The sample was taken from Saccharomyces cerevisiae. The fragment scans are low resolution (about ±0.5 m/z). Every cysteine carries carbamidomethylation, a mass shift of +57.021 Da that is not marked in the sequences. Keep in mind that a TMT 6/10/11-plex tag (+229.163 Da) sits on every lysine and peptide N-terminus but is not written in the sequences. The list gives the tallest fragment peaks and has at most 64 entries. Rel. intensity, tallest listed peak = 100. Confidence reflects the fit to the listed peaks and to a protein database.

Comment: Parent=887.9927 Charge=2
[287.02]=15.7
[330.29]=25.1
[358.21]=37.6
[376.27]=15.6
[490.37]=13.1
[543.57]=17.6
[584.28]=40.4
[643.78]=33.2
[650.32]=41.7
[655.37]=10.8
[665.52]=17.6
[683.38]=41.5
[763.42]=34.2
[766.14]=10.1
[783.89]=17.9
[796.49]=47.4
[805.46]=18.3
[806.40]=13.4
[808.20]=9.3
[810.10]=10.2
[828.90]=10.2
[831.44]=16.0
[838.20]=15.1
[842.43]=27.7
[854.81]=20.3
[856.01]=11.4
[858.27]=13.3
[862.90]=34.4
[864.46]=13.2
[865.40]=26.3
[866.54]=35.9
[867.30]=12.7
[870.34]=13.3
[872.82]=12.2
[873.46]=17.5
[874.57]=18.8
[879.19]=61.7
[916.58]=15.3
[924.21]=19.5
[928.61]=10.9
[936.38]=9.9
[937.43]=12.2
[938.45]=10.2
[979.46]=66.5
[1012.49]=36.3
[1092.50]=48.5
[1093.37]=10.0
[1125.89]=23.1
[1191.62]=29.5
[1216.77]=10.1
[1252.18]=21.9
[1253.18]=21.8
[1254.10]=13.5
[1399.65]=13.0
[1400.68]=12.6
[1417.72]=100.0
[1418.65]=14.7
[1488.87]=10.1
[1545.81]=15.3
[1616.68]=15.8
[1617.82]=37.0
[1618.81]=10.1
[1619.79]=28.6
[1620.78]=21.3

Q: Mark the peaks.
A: b1 (287.02) | a2 (330.29) | b2 (358.21) | y1 (376.27) | y2 or y6++ (490.37) | b4 (584.28) | y3 (650.32) | a5 (655.37) | b5 (683.38) | y4 (763.42) | b6 (796.49) | b7-H2O (865.40) | precursor-H2O++ (879.19) | y6 (979.46) | b8 (1012.49) | y7 (1092.50) | y7 isotope (1093.37) | y8 (1191.62) | b11 (1399.65) | y10 (1417.72) | y10 isotope (1418.65) | y11 (1488.87)

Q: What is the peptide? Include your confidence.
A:
1) GAPEVISEICNK (prob. 0.99)